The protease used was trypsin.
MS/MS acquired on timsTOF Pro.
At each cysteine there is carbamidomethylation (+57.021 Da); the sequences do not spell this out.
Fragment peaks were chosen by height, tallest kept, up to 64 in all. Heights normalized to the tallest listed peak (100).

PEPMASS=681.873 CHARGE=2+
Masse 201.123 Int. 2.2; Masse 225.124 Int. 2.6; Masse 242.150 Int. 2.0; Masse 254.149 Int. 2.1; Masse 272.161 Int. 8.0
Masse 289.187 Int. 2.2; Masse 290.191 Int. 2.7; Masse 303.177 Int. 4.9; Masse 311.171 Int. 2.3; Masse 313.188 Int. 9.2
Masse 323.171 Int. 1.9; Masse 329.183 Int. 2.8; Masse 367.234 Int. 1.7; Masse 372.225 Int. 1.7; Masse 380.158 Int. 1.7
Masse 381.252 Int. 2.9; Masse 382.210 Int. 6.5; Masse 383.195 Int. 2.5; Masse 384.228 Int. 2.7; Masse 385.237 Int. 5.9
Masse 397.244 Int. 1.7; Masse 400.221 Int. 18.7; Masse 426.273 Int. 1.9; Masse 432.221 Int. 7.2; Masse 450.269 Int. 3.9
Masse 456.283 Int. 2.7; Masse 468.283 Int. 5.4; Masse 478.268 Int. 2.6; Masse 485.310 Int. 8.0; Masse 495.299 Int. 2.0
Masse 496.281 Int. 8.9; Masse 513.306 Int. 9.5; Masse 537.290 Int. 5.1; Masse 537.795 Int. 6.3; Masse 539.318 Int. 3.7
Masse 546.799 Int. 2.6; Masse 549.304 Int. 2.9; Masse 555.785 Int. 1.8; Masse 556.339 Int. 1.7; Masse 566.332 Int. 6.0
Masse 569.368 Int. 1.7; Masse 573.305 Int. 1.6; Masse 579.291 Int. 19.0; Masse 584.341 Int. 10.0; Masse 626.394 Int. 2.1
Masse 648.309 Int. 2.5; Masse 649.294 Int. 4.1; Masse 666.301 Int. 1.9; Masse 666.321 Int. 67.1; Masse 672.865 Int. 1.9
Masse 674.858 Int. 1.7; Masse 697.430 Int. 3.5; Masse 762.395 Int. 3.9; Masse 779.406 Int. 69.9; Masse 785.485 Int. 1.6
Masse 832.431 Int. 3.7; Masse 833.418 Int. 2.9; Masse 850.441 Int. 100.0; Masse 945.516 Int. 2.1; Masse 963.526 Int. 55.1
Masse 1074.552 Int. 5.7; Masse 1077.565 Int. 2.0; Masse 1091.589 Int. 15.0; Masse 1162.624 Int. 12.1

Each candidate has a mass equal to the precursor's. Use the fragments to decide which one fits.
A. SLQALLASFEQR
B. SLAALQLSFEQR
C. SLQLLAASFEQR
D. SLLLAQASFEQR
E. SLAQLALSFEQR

It's E: SLAQLALSFEQR.

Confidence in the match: 0.99
Identified fragments: 201.12: b2 | 242.15: int(QL) | 254.15: b3-18 | 272.16: b3 | 303.18: y2 | 313.19: int(LAQ) | 372.23: a4 | 382.21: b4-18 | 383.20: b4-17 | 384.23: int(AQLA) | 400.22: b4 | 426.27: int(LAQL) | 432.22: y3 | 485.31: a5 | 495.30: b5-18 | 496.28: b5-17 | 513.31: b5 | 537.29: y9-18(2+) | 537.80: y9-18(2+) isotope | 566.33: b6-18 | 573.31: y10-17(2+) | 579.29: y4 | 584.34: b6 | 648.31: y5-18 | 649.29: y5-17 | 666.32: y5 | 672.87: precursor-18(2+) | 697.43: b7 | 779.41: y6 | 832.43: y7-18 | 833.42: y7-17 | 850.44: y7 | 945.52: y8-18 | 963.53: y8 | 1074.55: y9-17 | 1091.59: y9 | 1162.62: y10